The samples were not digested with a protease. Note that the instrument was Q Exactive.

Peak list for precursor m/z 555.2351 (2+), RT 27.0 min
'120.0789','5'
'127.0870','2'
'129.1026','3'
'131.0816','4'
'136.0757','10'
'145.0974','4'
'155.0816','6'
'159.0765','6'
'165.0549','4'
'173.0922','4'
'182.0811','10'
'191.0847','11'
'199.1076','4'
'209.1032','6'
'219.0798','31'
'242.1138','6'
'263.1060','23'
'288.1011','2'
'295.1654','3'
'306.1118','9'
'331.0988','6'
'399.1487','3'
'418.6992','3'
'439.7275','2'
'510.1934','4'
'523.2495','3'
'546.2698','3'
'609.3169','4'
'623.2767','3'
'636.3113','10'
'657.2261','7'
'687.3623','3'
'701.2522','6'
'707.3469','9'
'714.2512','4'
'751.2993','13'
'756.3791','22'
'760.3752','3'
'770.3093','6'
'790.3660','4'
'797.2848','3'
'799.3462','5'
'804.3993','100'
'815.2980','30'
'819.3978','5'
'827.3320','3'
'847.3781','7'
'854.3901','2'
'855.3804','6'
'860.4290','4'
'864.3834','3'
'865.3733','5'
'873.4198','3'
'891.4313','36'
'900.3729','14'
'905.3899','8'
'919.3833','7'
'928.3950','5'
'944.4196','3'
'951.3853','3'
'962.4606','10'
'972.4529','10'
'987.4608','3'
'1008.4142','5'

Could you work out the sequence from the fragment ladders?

The precursor at m/z 555.2351, charge 2+, has a neutral mass of 1108.456 Da.

y ladder (C-terminus first), start = water + proton (19.018):
y1 182.0811: +163.0633 = Y
y2 295.1654: +113.0843 = L/I
y4 546.2698: +251.1044 = possibly H + N (order not shown)
y? 951.3853: +405.1155 = an unread stretch
y? 1008.4142: +57.0289 = G
Delta mass, final y ion to intact peptide (MH+): 101.05 = T

b series, N-terminal end first, starting from the mass of a proton (1.007):
b2 159.0765: +158.0692 = possibly A + S, or G + T (order not shown)
b3 306.1118: +147.0353 = M(+15.99)
b? 701.2522: +395.1404 = an unread stretch
b? 815.2980: +114.0458 = N
b? 928.3950: +113.0970 = L/I
From: last b ion; to: whole peptide (MH+ - H2O); difference: 163.06 = Y

From b 306.1118, y 546.2698 and the neutral mass: 258.09 = a mass that would fit E + E
From b 701.2522, y 546.2698 and the neutral mass: 137.05 = H

Result: TGM(ox)[258.09 Da]HNLY, incomplete where a mass is shown. I and L are not distinguished.

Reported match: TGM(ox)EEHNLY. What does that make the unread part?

EE accounts for the 258.09 gap (calc. 258.085).
Calculated mass 1108.450 Da; observed 1108.456 Da.

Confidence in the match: 99%
Interpreted peaks: 131.0816 a2 | 136.0757 imm. Y | 159.0765 b2 | 182.0811 y1 | 242.1138 b3-64 | 288.1011 b3-18 | 295.1654 y2 | 306.1118 b3 | 399.1487 b7-18^2 | 546.2698 y4 | 701.2522 b6 | 751.2993 b7-64 | 797.2848 b7-18 | 815.2980 b7 | 864.3834 b8-64 | 928.3950 b8 | 951.3853 y7 | 1008.4142 y8